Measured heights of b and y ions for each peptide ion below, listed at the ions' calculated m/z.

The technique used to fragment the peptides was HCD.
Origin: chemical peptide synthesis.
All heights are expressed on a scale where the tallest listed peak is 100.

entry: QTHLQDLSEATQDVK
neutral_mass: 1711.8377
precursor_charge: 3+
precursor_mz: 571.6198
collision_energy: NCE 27
# m/e  rel_int  annotation
147.113  14  y1
230.114  3  b2
246.181  23  y2
295.661  6  y5++
304.661  2  b5++
331.179  6  y6++
361.208  11  y3
362.175  33  b6++
367.172  4  b3
418.717  13  b7++
439.217  10  y8++
462.233  15  b8++
480.257  7  b4
489.267  16  y4
495.759  1  y9++
526.754  8  b9++
553.272  5  y10++
562.273  7  b10++
590.314  62  y5
608.315  10  b5
612.796  1  b11++
661.352  100  y6
723.342  66  b6
734.339  27  b13++
742.373  2  y13++
790.394  55  y7
792.897  2  y14++
836.426  34  b7
877.426  91  y8
923.458  11  b8
990.510  3  y9
1052.501  6  b9
1105.537  5  y10
1123.538  3  b10
//

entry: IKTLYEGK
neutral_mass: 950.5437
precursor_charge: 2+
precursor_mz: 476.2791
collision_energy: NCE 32
# m/e  rel_int  annotation
147.113  5  y1
204.134  27  y2
242.186  14  b2
333.177  17  y3
343.234  4  b3
419.737  19  y7++
496.240  28  y4
609.324  17  y5
710.372  100  y6
838.467  22  y7
//

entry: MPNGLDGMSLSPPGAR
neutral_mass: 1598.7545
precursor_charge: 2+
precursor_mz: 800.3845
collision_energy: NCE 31
# m/e  rel_int  annotation
175.119  11  y1
229.101  12  b2
246.156  1  y2
303.178  4  y3
343.143  15  b3
400.165  18  b4
400.230  15  y4
497.283  95  y5
513.249  9  b5
584.315  54  y6
628.276  15  b6
685.297  6  b7
686.338  2  y14++
697.399  26  y7
734.864  51  y15++
784.431  64  y8
816.338  3  b8
903.370  3  b9
915.472  21  y9
972.493  93  y10
1016.454  1  b10
1087.520  100  y11
1103.486  4  b11
1200.604  21  y12
1257.626  48  y13
1354.613  6  b14
1371.669  44  y14
1468.721  9  y15
//

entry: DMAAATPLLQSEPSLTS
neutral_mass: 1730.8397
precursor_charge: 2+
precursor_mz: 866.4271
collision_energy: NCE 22
# m/e  rel_int  annotation
207.098  36  y2
247.075  9  b2
318.112  23  b3
320.182  5  y3
389.149  32  b4
460.186  45  b5
504.266  100  y5
561.234  91  b6
633.309  9  y6
720.341  14  y7
771.371  9  b8
848.400  45  y8
884.455  27  b9
961.484  9  y9
1012.513  14  b10
1099.545  9  b11
1171.620  64  y11
1228.588  14  b12
1272.668  14  y12
//

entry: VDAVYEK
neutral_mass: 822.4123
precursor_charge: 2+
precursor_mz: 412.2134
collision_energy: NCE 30
# m/e  rel_int  annotation
147.113  74  y1
215.103  43  b2
276.155  30  y2
286.140  45  b3
439.219  77  y3
538.287  23  y4
609.324  65  y5
724.351  100  y6
//

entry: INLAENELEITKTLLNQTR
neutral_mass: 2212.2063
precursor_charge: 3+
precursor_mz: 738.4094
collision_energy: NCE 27
# m/e  rel_int  annotation
175.119  2  y1
228.134  76  b2
276.167  2  y2
341.218  22  b3
404.225  2  y3
412.255  5  b4
487.293  2  y8++
518.268  8  y4
537.817  3  y9++
541.298  1  b5
594.359  3  y10++
631.352  11  y5
658.880  5  y11++
715.422  10  y12++
744.436  6  y6
779.944  6  y13++
784.384  1  b7
836.965  29  y14++
845.484  13  y7
901.486  63  y15++
937.005  100  y16++
973.579  5  y8
993.547  80  y17++
1050.568  30  y18++
1074.627  9  y9
1187.711  5  y10
1316.753  4  y11
1429.837  1  y12
//

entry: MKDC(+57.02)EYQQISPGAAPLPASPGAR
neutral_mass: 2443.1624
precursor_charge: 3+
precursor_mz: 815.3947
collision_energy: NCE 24
# m/e  rel_int  annotation
260.143  2  b2
328.180  33  y7++
384.722  1  y8++
400.230  4  y4
433.248  24  y9++
468.767  9  y10++
478.186  1  b7++
487.262  4  y5
542.215  7  b8++
558.299  3  y6
581.322  57  y13++
598.757  4  b9++
624.838  18  y14++
642.273  11  b10++
655.352  65  y7
664.243  2  b5
690.800  3  b11++
719.310  2  b12++
754.829  7  b13++
768.436  5  y8
790.348  20  b14++
827.306  3  b6
838.874  3  b15++
865.489  100  y9
895.416  3  b16++
936.526  12  y10
955.365  4  b7
1007.563  2  y11
1064.585  4  y12
1083.423  6  b8
1161.637  18  y13
1196.507  11  b9
1248.670  7  y14
1283.539  18  b10
1508.651  2  b13
1579.688  9  b14
//